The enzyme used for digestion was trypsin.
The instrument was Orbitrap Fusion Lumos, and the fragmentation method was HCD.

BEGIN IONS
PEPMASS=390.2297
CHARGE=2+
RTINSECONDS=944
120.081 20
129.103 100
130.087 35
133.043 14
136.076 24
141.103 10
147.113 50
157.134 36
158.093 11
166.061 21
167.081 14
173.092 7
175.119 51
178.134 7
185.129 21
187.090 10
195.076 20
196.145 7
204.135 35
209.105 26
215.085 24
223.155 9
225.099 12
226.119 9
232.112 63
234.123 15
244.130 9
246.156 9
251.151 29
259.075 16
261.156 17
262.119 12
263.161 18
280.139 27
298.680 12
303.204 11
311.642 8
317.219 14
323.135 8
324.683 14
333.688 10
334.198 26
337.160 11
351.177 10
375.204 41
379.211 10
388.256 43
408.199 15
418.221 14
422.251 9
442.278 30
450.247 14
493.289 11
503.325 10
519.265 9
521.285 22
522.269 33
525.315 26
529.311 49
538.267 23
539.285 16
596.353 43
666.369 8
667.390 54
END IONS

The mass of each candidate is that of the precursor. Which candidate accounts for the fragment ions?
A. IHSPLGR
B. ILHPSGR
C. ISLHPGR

Answer: A

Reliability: 0.98
Marked peaks: y1 175.119 | y4 442.278 | y5 529.311 | y6 666.369 | y6^2 333.688 | b2 251.151 | y1-NH3 158.093 | y6-H2O^2 324.683 | a2 223.155